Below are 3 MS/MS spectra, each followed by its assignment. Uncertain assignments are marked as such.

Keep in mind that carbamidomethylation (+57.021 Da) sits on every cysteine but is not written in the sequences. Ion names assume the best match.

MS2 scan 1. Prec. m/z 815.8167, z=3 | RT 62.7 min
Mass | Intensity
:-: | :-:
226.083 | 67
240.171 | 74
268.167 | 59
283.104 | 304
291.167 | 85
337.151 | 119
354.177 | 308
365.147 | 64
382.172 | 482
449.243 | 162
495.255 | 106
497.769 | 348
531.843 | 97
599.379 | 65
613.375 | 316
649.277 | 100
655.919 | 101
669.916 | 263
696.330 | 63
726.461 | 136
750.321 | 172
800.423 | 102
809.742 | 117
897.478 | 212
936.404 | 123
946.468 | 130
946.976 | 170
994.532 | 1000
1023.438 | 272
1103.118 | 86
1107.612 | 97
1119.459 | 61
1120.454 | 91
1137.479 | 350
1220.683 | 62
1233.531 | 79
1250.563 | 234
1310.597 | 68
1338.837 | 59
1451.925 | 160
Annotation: 449.24 = y8^2; 497.77 = y9^2; 531.84 = b10^2; 613.38 = b11^2; 669.92 = b12^2; 726.46 = b13^2; 800.42 = y7; 897.48 = y8; 994.53 = y9; 1107.61 = y10; 1338.84 = b12
Potential peptides:
* IKGLVRAPQVYILPPPAEQLSR | fairly confident

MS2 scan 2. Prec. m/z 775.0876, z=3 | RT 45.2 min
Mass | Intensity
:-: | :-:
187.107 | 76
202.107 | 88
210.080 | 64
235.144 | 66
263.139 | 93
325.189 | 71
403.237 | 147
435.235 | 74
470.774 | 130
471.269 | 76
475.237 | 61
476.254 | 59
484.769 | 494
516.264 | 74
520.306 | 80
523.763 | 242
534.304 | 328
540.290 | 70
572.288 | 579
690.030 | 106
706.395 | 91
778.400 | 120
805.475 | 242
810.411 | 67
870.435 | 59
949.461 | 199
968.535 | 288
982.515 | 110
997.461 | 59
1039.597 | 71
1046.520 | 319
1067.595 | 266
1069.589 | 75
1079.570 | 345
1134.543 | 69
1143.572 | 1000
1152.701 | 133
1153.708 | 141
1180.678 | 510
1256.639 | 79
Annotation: 235.14 = internal-VY-CO; 263.14 = internal-VY; 325.19 = internal-PQV; 403.24 = b8^2; 475.24 = y8^2; 476.25 = b9-NH3^2; 484.77 = b9^2; 523.76 = y9^2; 534.30 = b10^2; 540.29 = y10-CH4SO^2; 572.29 = y10^2; 706.40 = b7; 805.48 = b8; 949.46 = y8; 968.54 = b9; 982.52 = y9-CH4SO; 1046.52 = y9; 1067.60 = b10; 1079.57 = y10-CH4SO; 1143.57 = y10; 1180.68 = b11
Potential peptides:
* GPVRAPQVYVLPPPAEEM[Oxidation]TKK | fairly confident

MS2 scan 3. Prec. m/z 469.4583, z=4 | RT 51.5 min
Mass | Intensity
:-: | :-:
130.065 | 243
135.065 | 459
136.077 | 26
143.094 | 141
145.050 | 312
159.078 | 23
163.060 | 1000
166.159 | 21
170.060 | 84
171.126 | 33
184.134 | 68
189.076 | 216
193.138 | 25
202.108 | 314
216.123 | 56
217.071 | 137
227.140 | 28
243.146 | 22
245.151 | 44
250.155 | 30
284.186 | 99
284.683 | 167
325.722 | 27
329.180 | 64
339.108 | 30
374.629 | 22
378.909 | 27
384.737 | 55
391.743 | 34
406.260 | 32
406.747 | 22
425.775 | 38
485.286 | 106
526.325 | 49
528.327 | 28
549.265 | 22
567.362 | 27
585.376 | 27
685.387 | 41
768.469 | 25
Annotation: no ion series assigned
Potential peptides: no reliable match

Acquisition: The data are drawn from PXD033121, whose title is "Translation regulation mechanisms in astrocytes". Species: Mus musculus. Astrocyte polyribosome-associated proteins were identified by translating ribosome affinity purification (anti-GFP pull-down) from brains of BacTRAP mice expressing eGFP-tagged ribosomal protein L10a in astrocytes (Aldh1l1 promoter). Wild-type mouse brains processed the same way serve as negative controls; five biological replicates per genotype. Proteins were digested with trypsin. Acquired on Q Exactive HF with HCD.